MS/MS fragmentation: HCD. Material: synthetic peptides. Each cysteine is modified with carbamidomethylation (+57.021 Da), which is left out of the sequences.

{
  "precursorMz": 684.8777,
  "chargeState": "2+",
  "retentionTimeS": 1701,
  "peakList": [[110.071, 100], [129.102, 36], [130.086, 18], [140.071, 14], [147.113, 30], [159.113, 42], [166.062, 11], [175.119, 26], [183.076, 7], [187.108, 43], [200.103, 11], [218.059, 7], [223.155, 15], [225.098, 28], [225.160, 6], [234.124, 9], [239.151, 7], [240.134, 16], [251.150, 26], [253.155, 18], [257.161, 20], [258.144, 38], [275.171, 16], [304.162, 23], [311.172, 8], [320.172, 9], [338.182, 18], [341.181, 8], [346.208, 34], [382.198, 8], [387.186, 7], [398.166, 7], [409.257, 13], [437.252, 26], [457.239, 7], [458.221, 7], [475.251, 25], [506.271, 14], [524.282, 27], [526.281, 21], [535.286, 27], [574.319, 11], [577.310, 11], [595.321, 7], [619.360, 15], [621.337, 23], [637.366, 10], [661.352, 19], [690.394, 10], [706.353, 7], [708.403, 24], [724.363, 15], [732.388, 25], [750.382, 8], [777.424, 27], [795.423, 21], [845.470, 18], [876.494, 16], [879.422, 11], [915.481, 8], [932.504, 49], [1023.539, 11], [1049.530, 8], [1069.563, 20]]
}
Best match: SVIHSLASVEAQK
Certainty: 99%
Not ruled out: none in contention
Calculated mass: 1367.7409 Da
Matched intensity: 76%
Cleavages seen: 11 of 12
Order taken from the database: S1-V2
Fragment annotation: 110.07 imm H; 932.50 y_9; 187.11 b_2; 159.11 a_2; 258.14 y_2-NH3; 129.10 y_1-H2O; 346.21 y_3; 147.11 y_1; 225.10 internal HS; 524.28 b_5; 777.42 b_8-H2O; 535.29 y_10 2+; 251.15 internal IH; 437.25 b_4; 475.25 y_4; 732.39 y_7; 708.40 b_7; 526.28 y_10-H2O 2+; 1069.56 y_10; 257.16 y_2-H2O; 661.35 y_6; 130.09 y_1-NH3; 338.18 internal IHS; 845.47 y_8; 876.49 b_9-H2O; 275.17 y_2; 619.36 b_6-H2O; 223.16 internal IH-CO; 506.27 b_5-H2O; 409.26 a_4; 574.32 y_5; 1023.54 b_10; 200.10 internal AQ; 637.37 b_6; 690.39 b_7-H2O; 320.17 internal IHS-H2O; 915.48 y_9-NH3; 387.19 internal ASVE; 457.24 y_4-H2O; 458.22 y_4-NH3